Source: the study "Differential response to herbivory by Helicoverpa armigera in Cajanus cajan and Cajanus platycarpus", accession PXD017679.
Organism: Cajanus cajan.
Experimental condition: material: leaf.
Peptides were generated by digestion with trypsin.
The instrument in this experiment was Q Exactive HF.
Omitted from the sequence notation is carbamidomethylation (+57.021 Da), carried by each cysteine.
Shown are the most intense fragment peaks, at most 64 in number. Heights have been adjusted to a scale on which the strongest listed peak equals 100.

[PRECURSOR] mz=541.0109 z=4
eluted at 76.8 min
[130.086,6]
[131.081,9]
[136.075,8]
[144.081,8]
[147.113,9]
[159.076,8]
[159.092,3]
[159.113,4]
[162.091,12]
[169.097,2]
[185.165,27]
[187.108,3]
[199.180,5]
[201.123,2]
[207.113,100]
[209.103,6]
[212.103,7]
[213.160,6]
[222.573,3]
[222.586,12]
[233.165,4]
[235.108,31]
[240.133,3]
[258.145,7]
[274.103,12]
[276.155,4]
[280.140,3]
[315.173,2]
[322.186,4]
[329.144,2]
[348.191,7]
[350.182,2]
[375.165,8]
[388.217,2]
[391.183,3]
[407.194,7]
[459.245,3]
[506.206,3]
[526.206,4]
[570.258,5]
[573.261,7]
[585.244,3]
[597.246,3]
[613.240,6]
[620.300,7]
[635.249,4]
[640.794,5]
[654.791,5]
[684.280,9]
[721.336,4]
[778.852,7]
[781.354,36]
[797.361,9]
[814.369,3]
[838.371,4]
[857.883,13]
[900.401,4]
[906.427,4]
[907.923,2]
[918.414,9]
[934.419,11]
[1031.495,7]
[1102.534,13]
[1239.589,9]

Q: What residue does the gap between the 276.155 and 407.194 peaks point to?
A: Spacing 131.039 -> methionine (M), residue mass 131.040.

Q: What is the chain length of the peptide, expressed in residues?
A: 19 amino acid residues.

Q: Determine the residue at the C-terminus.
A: Lysine, i.e. K.

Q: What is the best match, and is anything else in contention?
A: SFLVSADMAHALHPNYMEK
Assignment confidence: secure, 99%

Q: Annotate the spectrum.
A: [(207.113, "a2"), (781.354, "y6"), (235.108, "b2"), (185.165, "internal LV-CO"), (1102.534, "y9"), (857.883, "y15²⁺"), (274.103, "internal SAD"), (918.414, "y7"), (131.081, "internal SA-CO"), (147.113, "y1"), (1239.589, "y10"), (136.075, "imm(Y)"), (159.076, "internal SA"), (375.165, "internal PNY"), (620.300, "y10²⁺"), (778.852, "y13²⁺"), (212.103, "internal PN"), (407.194, "y3"), (258.145, "y2-H2O"), (1031.495, "y8"), (348.191, "b3"), (213.160, "internal LV"), (209.103, "internal AH"), (130.086, "y1-NH3"), (570.258, "y4"), (276.155, "y2"), (635.249, "internal PNYME"), (900.401, "y7-H2O"), (159.113, "internal VS-CO"), (322.186, "internal HAL"), (721.336, "y12²⁺"), (187.108, "internal VS"), (506.206, "internal PNYM"), (280.140, "internal AHA"), (459.245, "internal HALH"), (391.183, "y6²⁺"), (814.369, "y14²⁺"), (169.097, "internal VS-H2O")]

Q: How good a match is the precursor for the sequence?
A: Calculated m/z 541.0106 implies an error of +0.6 ppm.